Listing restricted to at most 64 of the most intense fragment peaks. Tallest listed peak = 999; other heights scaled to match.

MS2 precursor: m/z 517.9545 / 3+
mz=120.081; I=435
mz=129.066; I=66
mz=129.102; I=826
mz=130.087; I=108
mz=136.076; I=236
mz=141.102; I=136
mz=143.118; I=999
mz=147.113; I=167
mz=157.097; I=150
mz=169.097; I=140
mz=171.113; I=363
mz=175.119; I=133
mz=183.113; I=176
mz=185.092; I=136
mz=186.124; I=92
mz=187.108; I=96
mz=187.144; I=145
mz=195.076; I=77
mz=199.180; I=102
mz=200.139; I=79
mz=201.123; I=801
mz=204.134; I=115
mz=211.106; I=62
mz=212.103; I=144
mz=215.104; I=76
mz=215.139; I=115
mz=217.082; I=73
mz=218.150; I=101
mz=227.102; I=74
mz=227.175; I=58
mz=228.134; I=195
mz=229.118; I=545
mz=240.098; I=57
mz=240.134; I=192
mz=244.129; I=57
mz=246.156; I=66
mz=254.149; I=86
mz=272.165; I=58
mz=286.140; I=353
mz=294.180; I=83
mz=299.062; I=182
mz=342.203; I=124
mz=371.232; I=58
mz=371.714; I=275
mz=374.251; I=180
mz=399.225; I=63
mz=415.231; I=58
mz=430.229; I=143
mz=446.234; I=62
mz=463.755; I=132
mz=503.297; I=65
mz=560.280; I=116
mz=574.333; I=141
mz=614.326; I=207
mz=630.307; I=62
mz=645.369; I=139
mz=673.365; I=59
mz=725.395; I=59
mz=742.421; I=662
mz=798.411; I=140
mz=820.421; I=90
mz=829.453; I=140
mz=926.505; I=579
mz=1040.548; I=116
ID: AVDLLNPSPAAEARK
Conf.: 98%
Formula: C67H114N20O22 | Calculated monoisotopic mass: 1550.8417 Da | Precursor error: +0.0 ppm | Matched intensity: 49% | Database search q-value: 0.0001 | Neutral mass: 1550.842 Da | Residues the ladder does not order: A1-V2, A13-R14
Interpreted peaks: 147.113 -> y1+ +K, 374.251 -> y3+ +AR, 503.297 -> y4+ +E, 574.333 -> y5+ +A, 645.369 -> y6+ +A, 742.421 -> y7+ +P, 371.714 -> y7++, 829.453 -> y8+ +S, 415.231 -> y8++, 926.505 -> y9+ +P, 463.755 -> y9++, 1040.548 -> y10+ +N, 171.113 -> b2+ +AV, 286.140 -> b3+ +D, 399.225 -> b4+ +L, 129.102 -> y1-H2O+, 130.087 -> y1-NH3+, 725.395 -> y7-NH3+, 143.118 -> a2+, 240.134 -> int PAA, 342.203 -> int DLL

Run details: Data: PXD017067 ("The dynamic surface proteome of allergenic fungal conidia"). Sample conditions: organism: Alternaria alternata; material: resting conidia. Proteins were subjected to digestion with trypsin. Source instrument: Q Exactive.